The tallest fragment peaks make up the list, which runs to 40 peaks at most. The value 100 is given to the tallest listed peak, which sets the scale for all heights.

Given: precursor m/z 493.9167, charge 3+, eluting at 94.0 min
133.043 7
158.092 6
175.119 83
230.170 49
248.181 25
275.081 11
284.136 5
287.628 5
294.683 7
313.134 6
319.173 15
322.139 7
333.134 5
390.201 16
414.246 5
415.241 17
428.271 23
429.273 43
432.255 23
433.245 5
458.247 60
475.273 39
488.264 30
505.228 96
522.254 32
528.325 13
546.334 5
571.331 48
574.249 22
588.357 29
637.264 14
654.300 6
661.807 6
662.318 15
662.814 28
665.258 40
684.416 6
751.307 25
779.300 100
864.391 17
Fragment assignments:
133.043: imm(C(cam))
158.092: y1-NH3
175.119: y1
230.170: cleaved tag
275.081: int(C[+57.0215]N)
294.683: y5(2+)
390.201: b1
414.246: int(LGSR)
458.247: y4-NH3
475.273: y4
488.264: y8(2+)
505.228: b2
571.331: y5-NH3
588.357: y5
637.264: a3
665.258: b3
684.416: y6-NH3
751.307: a4
779.300: b4
Ranking:
1) [+229.1629]-C[+57.0215]DC[+57.0215]NILGSRR, 99%
Modifications: a TMT 6/10/11-plex tag on the N-terminus, carbamidomethylation on C1 and carbamidomethylation on C3; Molecular formula: C55[13C]4H103N20[15N]O19S2; Monoisotopic mass: 1478.7285 Da; Precursor mass error: -0.2 ppm; Bond coverage: 7 of 9; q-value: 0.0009; Source protein: Laminin subunit beta-3 (LAMB3, Q13751); Position in protein: 431-440; Protein's organism: Homo sapiens

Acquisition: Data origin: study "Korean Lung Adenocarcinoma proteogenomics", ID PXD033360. Organism: Homo sapiens. The sample: material: lung tissue; clinical group: never-smoker lung adenocarcinoma without EGFR or ALK alteration; extract: tryptic peptides, high-pH reversed-phase fraction, global proteome; fraction: 12. Cleavage enzyme: trypsin. The instrument in this experiment was Q Exactive; ions were fragmented by HCD.